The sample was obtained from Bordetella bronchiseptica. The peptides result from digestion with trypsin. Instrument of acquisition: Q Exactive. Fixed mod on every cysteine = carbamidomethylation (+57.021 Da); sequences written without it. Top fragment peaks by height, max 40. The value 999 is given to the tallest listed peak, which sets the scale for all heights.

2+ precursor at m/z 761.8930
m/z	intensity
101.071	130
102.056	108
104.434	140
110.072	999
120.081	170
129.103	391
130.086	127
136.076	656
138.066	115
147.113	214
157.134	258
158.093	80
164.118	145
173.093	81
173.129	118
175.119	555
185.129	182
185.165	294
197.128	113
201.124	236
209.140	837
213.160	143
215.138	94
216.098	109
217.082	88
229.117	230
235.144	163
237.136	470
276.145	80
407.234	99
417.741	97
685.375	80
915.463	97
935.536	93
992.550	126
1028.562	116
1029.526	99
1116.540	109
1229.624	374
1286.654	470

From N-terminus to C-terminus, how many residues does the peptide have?
14 residues.

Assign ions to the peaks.
175.119: y1; 685.375: y6; 915.463: y8; 1029.526: y9; 1116.540: y10; 1229.624: y11; 1286.654: y12; 237.136: b2; 407.234: b4; 158.093: y1-NH3; 276.145: b3-H2O; 209.140: a2; 173.129: int. LS-CO; 201.124: int. LS; 102.056: immonium E; 110.072: immonium H

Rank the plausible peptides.
HVGLSNETPWGVAR (prob. 99%)

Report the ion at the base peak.
m/z 110.072 is immonium H: the immonium ion of histidine.

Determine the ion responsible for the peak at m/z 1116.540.
The annotation at m/z 1116.540 is y10, which stands for the last 10 residues (SNETPWGVAR), charge 1+.

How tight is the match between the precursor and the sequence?
The m/z should be 761.8917 in theory, so the error is +1.7 ppm.

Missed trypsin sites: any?
Count: 0.